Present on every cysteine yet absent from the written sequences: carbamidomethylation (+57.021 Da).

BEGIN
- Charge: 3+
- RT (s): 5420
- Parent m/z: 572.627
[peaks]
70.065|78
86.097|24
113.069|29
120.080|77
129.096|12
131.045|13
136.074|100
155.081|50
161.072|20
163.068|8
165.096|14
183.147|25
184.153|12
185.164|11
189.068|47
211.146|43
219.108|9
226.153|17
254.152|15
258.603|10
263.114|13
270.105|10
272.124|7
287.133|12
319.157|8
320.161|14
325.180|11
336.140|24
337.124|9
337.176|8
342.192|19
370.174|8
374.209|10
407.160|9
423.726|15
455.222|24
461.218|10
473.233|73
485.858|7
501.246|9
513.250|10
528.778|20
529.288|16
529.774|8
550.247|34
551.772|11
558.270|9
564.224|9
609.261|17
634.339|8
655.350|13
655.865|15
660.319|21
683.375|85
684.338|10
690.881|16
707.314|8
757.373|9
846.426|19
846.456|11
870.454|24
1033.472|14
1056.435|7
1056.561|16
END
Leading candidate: GMFAPGVPLYPLPGN[Deamidated]GK, 90%
Bonds covered: 9 of 16 | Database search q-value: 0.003 | Protein's organism: Haloferax mediterranei | Precursor neutral mass: 1714.859 Da | Order not shown by the fragments: G1-M2, P5-V7, P11-L12, P13-G14, N15-K17
Assignments: 319.157 -> y(3); 473.233 -> y(5); 683.375 -> y(7); 342.192 -> y(7)^2; 846.426 -> y(8); 423.726 -> y(8)^2; 1056.561 -> y(10); 655.350 -> y(13)^2; 690.881 -> y(14)^2; 189.068 -> b(2); 336.140 -> b(3); 660.319 -> b(7); 757.373 -> b(8); 870.454 -> b(9); 161.072 -> a(2); 155.081 -> int PG; 183.147 -> int PL-CO; 211.146 -> int PL; 254.152 -> int PGV; 374.209 -> int PLY; 70.065 -> immonium P; 86.097 -> immonium L/I; 120.080 -> immonium F; 136.074 -> immonium Y

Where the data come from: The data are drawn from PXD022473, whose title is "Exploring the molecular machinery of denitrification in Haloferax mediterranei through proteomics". Sample source (organism): Haloferax mediterranei ATCC 33500. Sample conditions: strain: R-4 (ATCC 33500); material: membrane fraction (detergent micelles); genotype: wild type; treatment: anaerobic with 50 mM nitrate (denitrifying); time: 6 days anaerobic incubation; medium: 20% salt water with 0.5% yeast extract; extract: Triton X-100 solubilised membrane proteins; method: reversed-phase peptide LC, positive ESI QTOF, Auto MS/MS. Digestion of the proteins employed trypsin. The peptide ions were fragmented by CID.